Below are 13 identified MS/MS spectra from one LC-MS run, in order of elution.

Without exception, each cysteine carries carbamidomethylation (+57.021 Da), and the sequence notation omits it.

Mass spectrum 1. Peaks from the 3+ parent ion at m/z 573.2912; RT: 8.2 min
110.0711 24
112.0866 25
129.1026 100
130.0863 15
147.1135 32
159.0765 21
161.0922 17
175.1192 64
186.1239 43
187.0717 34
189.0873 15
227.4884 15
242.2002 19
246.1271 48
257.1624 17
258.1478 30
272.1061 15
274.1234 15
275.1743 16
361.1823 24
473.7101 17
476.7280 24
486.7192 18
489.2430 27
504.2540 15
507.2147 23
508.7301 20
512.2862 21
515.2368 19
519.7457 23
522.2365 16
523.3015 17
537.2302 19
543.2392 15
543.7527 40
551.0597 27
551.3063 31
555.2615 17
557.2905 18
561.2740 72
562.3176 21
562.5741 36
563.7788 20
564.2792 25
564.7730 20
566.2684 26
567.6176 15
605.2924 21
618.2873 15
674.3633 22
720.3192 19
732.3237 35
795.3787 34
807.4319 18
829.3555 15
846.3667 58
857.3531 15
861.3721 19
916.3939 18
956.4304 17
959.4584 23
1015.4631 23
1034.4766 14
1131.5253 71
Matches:
#1 KCIGKPGGSLDNSEQK (prob. 0.99)
Explained peaks: 129.1026 y1-H2O, 1131.5253 y11, 246.1271 y4^2, 795.3787 y15^2, 147.1135 y1, 258.1478 y2-NH3, 566.2684 y11^2, 959.4584 y9-H2O, 605.2924 y5, 508.7301 y10-H2O^2, 720.3192 y6, 557.2905 b11^2, 257.1624 y2-H2O, 275.1743 y2, 130.0863 y1-NH3, 567.6176 parent-NH3^3, 272.1061 b2-NH3, 1034.4766 y10

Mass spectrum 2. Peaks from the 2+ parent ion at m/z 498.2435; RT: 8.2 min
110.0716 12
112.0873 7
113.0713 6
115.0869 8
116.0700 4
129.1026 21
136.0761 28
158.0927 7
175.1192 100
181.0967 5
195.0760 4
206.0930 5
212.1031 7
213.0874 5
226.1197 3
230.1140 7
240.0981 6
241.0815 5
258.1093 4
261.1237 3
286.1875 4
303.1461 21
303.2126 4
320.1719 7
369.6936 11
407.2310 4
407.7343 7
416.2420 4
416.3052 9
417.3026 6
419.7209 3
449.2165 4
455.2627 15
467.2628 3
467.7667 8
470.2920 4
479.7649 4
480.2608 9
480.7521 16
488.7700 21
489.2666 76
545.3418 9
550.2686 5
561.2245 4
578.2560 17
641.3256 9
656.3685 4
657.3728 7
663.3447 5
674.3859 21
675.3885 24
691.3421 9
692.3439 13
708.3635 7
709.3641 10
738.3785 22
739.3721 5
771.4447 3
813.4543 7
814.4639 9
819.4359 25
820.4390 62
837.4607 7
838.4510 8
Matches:
#1 QEPGEPGGPK (prob. 0.90)
Explained peaks: 738.3785 y8, 129.1026 y1-H2O, 455.2627 y5, 369.6936 y8^2, 641.3256 y7, 230.1140 a2, 240.0981 b2-H2O, 241.0815 b2-NH3, 258.1093 b2

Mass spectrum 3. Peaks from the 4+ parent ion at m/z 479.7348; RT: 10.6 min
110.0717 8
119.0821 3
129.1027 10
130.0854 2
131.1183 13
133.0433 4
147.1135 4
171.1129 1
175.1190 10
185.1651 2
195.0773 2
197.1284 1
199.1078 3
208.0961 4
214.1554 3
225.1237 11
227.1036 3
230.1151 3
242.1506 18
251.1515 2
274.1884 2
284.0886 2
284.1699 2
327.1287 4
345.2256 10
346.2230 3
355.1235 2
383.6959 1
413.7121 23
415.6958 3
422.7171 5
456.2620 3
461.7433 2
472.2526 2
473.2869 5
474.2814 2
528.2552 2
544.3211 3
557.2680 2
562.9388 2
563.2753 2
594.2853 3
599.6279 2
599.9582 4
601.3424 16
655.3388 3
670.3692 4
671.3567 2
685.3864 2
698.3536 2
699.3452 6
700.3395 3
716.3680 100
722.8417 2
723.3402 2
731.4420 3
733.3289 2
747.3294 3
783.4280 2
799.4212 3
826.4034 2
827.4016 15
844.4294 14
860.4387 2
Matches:
#1 TQNKEDCSGLKEELHK (prob. 0.90)
Explained peaks: 129.1027 y1-H2O, 110.0717 immonium H, 133.0433 immonium C(cam), 147.1135 y1, 327.1287 b3-NH3, 655.3388 y5, 230.1151 b2, 130.0854 y1-NH3, 284.1699 y2, 563.2753 y14^3 13C, 723.3402 y12^2 13C, 722.8417 y12^2, 783.4280 y6, 472.2526 b4, 562.9388 y14^3

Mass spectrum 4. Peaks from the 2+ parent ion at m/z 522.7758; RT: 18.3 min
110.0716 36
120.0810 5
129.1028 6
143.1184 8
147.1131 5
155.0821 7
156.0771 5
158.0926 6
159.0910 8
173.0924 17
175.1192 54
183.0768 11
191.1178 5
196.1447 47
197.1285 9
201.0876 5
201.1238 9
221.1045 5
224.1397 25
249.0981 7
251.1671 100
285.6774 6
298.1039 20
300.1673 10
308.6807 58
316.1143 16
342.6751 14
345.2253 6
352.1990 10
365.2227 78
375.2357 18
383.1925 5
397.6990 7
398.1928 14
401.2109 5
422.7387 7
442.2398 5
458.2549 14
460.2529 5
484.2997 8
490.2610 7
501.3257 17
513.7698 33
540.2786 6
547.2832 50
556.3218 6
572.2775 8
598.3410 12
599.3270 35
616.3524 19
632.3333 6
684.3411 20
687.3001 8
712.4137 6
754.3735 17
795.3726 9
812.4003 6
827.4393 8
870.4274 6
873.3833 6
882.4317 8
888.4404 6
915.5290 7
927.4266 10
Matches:
#1 EGEEVRGLR (prob. 0.99)
Explained peaks: 251.1671 y4^2, 365.2227 y6^2, 175.1192 y1, 513.7698 parent-H2O^2, 298.1039 b3-H2O, 501.3257 y4, 316.1143 b3, 458.2549 y8^2, 484.2997 y4-NH3, 870.4274 b8, 158.0926 y1-NH3, 712.4137 y6-NH3, 345.2253 y3, 442.2398 int. EVRG

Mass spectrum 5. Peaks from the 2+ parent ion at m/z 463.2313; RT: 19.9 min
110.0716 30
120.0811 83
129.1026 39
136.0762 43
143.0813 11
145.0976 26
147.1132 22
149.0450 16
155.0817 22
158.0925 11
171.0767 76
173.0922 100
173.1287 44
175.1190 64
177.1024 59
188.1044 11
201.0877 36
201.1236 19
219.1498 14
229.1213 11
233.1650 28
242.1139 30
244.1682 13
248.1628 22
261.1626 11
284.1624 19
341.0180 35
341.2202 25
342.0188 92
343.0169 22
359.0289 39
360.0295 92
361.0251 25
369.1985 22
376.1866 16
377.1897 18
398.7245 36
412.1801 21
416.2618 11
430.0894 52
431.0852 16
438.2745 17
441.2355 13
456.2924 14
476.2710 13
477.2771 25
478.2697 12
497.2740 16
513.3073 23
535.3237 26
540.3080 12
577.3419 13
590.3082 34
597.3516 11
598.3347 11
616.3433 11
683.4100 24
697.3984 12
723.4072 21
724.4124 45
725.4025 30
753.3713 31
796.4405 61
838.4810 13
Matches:
#1 ATYGNIMR (prob. 0.90)
Explained peaks: 173.0922 b2, 175.1190 y1, 136.0762 immonium Y, 590.3082 y5, 753.3713 y6, 145.0976 a2, 155.0817 b2-H2O, 377.1897 y6^2, 158.0925 y1-NH3

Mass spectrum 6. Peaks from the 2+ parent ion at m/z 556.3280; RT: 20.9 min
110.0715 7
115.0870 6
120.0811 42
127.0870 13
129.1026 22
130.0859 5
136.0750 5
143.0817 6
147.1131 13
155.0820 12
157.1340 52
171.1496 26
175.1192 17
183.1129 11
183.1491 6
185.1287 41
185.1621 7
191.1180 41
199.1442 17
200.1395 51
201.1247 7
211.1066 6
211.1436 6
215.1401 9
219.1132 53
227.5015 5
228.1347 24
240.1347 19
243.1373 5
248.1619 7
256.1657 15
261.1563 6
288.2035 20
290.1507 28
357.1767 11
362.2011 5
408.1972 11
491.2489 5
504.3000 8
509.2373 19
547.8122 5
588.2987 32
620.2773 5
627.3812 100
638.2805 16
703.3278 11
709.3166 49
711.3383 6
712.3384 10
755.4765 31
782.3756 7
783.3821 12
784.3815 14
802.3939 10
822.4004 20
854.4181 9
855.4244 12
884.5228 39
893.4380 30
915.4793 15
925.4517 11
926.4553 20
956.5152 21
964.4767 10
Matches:
#1 NLEKPIELR (prob. 0.99)
Explained peaks: 627.3812 y5, 200.1395 a2, 884.5228 y7, 755.4765 y6, 228.1347 b2, 288.2035 y2, 175.1192 y1, 357.1767 b3, 211.1066 b2-NH3, 243.1373 b4^2, 547.8122 parent-NH3^2
Likely co-fragmented peptide: FAALAETCTK (2+), giving 147.1131 y1, 219.1132 b2, 248.1619 y2, 290.1507 b3, 509.2373 y4, 638.2805 y5, 709.3166 y6, 822.4004 y7, 893.4380 y8, 964.4767 y9

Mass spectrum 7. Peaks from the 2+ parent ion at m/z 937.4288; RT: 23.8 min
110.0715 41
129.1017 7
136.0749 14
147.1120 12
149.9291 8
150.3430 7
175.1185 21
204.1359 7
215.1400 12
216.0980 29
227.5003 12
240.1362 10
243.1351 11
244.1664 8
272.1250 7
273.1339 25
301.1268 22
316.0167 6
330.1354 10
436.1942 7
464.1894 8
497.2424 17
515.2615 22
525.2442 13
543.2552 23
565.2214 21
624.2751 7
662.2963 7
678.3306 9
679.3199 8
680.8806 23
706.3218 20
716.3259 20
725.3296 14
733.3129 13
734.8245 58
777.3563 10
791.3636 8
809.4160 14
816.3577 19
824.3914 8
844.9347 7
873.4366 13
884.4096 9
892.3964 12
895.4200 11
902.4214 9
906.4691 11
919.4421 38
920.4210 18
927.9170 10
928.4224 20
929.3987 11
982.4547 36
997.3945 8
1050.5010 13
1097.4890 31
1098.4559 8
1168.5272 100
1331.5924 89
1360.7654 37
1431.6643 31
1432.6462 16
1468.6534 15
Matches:
#1 ELYHYADSAVTCTSTR (prob. 0.99)
Explained peaks: 1168.5272 y11, 1331.5924 y12, 734.8245 y13^2, 110.0715 immonium H, 982.4547 y9, 1097.4890 y10, 273.1339 int. YH-CO, 543.2552 b4, 515.2615 a4, 301.1268 int. YH, 175.1185 y1, 928.4224 parent-H2O^2, 706.3218 b5, 816.3577 y14^2, 1468.6534 y13, 725.3296 y6, 136.0749 immonium Y, 525.2442 b4-H2O, 215.1400 a2, 892.3964 b7, 895.4200 y8, 243.1351 b2, 777.3563 b6, 824.3914 y7, 464.1894 int. YHY, 624.2751 y5

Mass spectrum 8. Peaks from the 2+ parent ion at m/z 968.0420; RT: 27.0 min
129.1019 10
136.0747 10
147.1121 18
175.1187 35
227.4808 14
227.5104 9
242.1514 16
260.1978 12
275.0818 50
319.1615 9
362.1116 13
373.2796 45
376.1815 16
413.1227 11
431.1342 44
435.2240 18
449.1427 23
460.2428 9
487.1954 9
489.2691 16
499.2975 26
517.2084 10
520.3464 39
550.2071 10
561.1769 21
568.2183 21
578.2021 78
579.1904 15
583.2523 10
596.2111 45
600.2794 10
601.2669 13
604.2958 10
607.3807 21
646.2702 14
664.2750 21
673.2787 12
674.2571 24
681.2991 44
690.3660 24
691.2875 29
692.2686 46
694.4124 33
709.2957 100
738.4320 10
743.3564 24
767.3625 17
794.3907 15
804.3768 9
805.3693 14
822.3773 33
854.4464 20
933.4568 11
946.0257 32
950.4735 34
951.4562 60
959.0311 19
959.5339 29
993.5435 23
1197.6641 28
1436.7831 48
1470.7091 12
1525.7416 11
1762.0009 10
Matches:
#1 LQTRPAAPSAPGTGQLTLR (prob. 0.90)
Explained peaks: 1436.7831 y15, 175.1187 y1, 959.5339 parent-NH3^2, 1197.6641 y12, 499.2975 b4, 993.5435 b10, 959.0311 parent-H2O^2, 242.1514 b2, 738.4320 b7

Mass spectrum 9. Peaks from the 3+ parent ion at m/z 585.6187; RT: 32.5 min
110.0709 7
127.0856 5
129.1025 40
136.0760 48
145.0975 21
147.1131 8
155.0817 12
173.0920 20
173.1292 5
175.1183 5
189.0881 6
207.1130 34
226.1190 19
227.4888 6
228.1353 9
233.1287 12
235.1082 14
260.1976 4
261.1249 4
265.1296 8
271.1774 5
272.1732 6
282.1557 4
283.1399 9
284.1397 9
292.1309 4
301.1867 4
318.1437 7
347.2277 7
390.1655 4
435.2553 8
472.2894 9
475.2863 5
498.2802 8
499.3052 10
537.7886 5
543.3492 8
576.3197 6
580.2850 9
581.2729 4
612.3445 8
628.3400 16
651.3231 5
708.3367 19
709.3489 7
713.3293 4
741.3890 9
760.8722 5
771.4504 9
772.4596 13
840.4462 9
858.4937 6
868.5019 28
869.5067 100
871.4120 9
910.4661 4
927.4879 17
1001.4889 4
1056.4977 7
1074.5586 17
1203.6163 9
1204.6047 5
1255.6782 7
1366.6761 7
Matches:
#1 YAGPYEFSVEHQSLK (prob. 0.99)
Explained peaks: 136.0760 immonium Y, 129.1025 y1-H2O, 207.1130 a2, 226.1190 int. AGP, 927.4879 y8, 1074.5586 y9, 235.1082 b2, 840.4462 y7, 1203.6163 y10, 741.3890 y6, 147.1131 y1, 612.3445 y5, 318.1437 int. GPY, 110.0709 immonium H, 347.2277 y3, 1366.6761 y11, 760.8722 y13^2, 475.2863 y4, 537.7886 y9^2, 292.1309 b3, 390.1655 int. PYE, 910.4661 y8-NH3, 260.1976 y2

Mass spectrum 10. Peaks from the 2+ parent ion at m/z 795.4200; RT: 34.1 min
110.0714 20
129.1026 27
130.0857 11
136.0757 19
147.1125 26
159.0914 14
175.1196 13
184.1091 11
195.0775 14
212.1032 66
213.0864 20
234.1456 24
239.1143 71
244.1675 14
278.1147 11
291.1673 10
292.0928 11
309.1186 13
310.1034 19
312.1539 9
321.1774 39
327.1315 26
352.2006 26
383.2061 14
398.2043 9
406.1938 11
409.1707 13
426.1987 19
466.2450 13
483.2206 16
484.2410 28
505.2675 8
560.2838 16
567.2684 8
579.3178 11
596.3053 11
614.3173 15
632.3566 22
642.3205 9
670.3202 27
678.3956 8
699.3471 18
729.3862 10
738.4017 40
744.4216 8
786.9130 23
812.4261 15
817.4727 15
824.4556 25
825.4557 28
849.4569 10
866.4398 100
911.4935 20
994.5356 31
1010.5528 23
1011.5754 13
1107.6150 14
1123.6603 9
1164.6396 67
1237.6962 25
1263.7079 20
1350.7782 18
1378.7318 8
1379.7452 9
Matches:
#1 NPDVGLKPVWYSSK (prob. 0.99)
Explained peaks: 866.4398 y7, 1164.6396 y10, 212.1032 b2, 738.4017 y13^2, 321.1774 y3, 994.5356 y8, 484.2410 y4, 129.1026 y1-H2O, 670.3202 y5, 327.1315 b3, 147.1125 y1, 234.1456 y2, 786.9130 parent-NH3^2, 632.3566 y11^2, 1263.7079 y11, 213.0864 int. PD, 426.1987 b4, 310.1034 b3-NH3, 136.0757 immonium Y, 483.2206 b5, 159.0914 immonium W, 1107.6150 y9, 383.2061 int. PVW, 195.0775 b2-NH3, 309.1186 b3-H2O, 409.1707 b4-NH3, 596.3053 b6, 130.0857 y1-NH3, 184.1091 a2, 729.3862 y13-H2O^2, 1379.7452 y12 13C, 312.1539 int. PDV, 398.2043 a4, 1378.7318 y12

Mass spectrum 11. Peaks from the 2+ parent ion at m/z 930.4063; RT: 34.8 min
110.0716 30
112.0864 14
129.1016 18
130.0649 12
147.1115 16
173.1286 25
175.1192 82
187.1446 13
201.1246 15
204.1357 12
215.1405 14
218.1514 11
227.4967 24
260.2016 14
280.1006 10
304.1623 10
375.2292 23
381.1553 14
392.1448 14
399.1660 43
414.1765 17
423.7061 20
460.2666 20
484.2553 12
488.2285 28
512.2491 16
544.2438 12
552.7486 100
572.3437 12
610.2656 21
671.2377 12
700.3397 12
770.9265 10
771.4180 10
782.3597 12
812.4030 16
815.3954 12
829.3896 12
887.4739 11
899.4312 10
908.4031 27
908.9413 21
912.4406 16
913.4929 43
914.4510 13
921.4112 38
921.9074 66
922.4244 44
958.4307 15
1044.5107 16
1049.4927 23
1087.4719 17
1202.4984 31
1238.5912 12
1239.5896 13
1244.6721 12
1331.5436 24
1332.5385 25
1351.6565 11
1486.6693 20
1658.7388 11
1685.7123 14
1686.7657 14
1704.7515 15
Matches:
#1 (pyro)-QWTLEDEEEQERER (prob. 0.99)
Explained peaks: 552.7486 y8^2, 175.1192 y1, 921.9074 parent-NH3^2, 399.1660 b3, 921.4112 parent-H2O^2, 1202.4984 y9-NH3, 488.2285 y7^2, 1332.5385 y10-NH3 13C, 1331.5436 y10-NH3, 610.2656 y9^2, 460.2666 y3, 1087.4719 y8-NH3, 512.2491 b4, 958.4307 y7-NH3, 381.1553 b3-H2O, 112.0864 immonium R-NH3, 1685.7123 b13, 215.1405 int. TL, 187.1446 int. TL-CO, 700.3397 y5-NH3, 484.2553 a4, 829.3896 y6-NH3, 544.2438 y8-NH3^2, 304.1623 y2

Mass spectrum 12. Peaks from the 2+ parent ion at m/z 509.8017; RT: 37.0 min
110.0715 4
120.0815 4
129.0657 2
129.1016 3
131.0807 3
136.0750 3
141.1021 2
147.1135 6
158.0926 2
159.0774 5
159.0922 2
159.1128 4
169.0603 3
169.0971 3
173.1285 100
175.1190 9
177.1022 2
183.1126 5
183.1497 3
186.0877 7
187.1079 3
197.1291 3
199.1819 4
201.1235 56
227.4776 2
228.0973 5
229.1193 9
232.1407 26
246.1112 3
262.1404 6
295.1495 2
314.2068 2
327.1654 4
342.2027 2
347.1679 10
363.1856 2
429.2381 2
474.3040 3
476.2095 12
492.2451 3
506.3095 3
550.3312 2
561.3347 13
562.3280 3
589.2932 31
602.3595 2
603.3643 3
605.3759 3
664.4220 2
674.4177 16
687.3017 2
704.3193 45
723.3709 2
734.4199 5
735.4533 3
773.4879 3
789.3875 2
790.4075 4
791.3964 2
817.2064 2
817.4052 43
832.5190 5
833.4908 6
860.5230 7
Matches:
#1 SASVLSVISR (prob. 0.90)
Explained peaks: 674.4177 y6, 561.3347 y5, 175.1190 y1, 860.5230 y8, 228.0973 b3-H2O, 159.0774 b2, 327.1654 b4-H2O, 131.0807 a2, 773.4879 y7, 246.1112 b3, 474.3040 y4, 158.0926 y1-NH3

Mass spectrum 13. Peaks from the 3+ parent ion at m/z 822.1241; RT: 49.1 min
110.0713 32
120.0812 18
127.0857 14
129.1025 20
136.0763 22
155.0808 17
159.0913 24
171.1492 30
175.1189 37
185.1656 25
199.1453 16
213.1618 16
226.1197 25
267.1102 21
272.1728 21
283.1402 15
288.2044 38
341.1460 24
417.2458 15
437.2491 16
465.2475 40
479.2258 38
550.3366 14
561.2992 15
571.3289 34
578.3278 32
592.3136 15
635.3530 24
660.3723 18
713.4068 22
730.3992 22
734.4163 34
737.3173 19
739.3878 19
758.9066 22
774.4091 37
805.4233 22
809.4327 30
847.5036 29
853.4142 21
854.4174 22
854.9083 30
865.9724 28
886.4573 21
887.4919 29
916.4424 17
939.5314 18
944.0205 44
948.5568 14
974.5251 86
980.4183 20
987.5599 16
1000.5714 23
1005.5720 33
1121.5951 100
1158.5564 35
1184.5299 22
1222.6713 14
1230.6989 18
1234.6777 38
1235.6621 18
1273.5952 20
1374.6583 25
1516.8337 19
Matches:
#1 VVEHLGVLTGPQLFSLNKDELR (prob. 0.99)
Explained peaks: 1121.5951 y9, 974.5251 y8, 944.0205 y17^2, 465.2475 b4, 1234.6777 y10, 288.2044 y2, 175.1189 y1, 774.4091 y6, 734.4163 b7, 1005.5720 b10, 578.3278 b5, 110.0713 immonium H, 171.1492 a2, 809.4327 y14^2, 847.5036 b8, 887.4919 y7, 865.9724 y15^2, 185.1656 int. VL-CO, 226.1197 int. PQ, 635.3530 b6, 1000.5714 y18^2, 730.3992 y12^2, 758.9066 y13^2, 267.1102 int. EH, 1516.8337 y13, 120.0812 immonium F, 660.3723 y5, 1230.6989 b12, 155.0808 int. GP, 213.1618 int. VL, 199.1453 b2, 437.2491 a4, 987.5599 b10-H2O, 283.1402 int. GPQ, 561.2992 y9^2, 417.2458 y3, 948.5568 b9, 127.0857 int. GP-CO, 550.3366 a5

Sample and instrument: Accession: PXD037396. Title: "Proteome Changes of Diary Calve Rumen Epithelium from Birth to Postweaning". Origin (species): Bos taurus. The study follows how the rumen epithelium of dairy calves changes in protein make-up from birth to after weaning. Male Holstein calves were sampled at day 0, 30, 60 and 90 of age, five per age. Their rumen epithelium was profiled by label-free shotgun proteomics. Experimental condition: strain: Holstein; material: rumen epithelium. Digestion: trypsin. Instrument used: Q Exactive HF. Fragmentation used: HCD.